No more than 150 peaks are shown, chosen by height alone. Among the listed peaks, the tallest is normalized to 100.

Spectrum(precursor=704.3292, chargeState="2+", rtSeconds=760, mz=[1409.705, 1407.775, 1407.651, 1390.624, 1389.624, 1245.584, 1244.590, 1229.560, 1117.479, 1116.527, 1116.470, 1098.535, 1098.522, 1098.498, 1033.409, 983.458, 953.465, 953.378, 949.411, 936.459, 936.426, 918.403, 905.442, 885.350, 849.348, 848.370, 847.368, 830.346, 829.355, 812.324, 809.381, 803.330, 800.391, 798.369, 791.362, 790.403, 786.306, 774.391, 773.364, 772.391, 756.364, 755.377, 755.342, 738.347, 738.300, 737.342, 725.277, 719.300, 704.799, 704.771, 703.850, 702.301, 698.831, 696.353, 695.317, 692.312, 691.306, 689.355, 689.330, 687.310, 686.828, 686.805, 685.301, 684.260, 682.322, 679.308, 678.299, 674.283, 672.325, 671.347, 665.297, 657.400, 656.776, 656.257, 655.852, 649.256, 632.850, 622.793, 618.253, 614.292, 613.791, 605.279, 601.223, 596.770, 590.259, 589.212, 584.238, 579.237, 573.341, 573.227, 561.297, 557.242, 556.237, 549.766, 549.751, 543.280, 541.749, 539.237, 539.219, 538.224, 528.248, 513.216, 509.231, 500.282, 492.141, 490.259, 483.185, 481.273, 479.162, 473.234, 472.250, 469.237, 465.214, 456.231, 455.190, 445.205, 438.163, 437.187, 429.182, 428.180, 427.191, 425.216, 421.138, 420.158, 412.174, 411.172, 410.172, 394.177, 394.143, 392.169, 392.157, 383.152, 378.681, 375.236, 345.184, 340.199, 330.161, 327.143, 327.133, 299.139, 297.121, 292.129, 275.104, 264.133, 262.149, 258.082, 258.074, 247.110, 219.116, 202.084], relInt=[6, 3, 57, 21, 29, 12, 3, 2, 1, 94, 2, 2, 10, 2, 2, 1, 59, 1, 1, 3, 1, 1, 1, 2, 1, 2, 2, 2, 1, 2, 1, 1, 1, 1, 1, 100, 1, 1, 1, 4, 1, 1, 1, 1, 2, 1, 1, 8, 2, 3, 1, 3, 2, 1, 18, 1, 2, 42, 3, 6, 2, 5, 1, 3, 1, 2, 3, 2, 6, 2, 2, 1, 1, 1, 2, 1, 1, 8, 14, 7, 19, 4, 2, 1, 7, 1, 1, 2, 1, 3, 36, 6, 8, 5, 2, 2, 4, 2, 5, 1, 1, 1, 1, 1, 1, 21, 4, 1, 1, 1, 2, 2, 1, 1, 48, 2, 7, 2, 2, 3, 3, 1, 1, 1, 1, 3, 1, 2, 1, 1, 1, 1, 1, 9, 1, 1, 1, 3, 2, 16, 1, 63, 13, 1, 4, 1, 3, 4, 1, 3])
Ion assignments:
y(2): 262.15
a(2): 264.13
b(2)-NH3: 275.10
b(2): 292.13
YY-CO internal: 299.14
YY internal: 327.13
y(6)++: 345.18
y(3): 375.24
YYT-H2O internal: 410.17
a(3): 427.19
YYT internal: 428.18
b(3)-H2O: 437.19
b(3)-NH3: 438.16
b(3): 455.19
y(4)-H2O: 472.25
y(4)-NH3: 473.23
y(4): 490.26
y(5)-H2O: 543.28
y(9)-H2O++: 549.77
QYYT internal: 556.24
QYYT internal M+1: 557.24
y(5): 561.30
a(4): 590.26
b(4)-NH3: 601.22
y(10)-H2O++: 613.79
y(10)-H2O++ M+1: 614.29
b(4): 618.25
y(10)++: 622.79
y(6)-H2O: 671.35
y(6)-NH3: 672.33
y(6): 689.36
a(5): 691.31
a(5) M+1: 692.31
precursor-H2O++: 695.32
b(5): 719.30
y(7)-H2O: 772.39
y(7)-NH3: 773.36
y(7): 790.40
b(6)-H2O: 829.36
b(6): 847.37
b(6) M+1: 848.37
b(7): 918.40
y(8)-NH3: 936.43
y(8): 953.47
b(8): 1033.41
y(9)-H2O: 1098.52
y(9): 1116.53
y(10): 1244.59
precursor: 1407.65
Suggested sequence: YQYYTQADLSR (prob. 99%)
Bonds covered: 9 of 10; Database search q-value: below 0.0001; From protein: ADP-L-glycero-D-manno-heptose-6-epimerase (hldD, B2UQ57); Taxon: Akkermansia muciniphila; Precursor neutral mass: 1406.644 Da

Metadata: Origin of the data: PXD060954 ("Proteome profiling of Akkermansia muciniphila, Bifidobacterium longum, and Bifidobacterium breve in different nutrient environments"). The sample comes from Akkermansia muciniphila ATCC BAA-835. Sample conditions: strain: ATCC BAA-835; treatment: monoculture; medium: BHI base medium; material: cell pellet; time: 24 h. The peptides come from proteins digested with trypsin. The measurements were made on timsTOF Pro.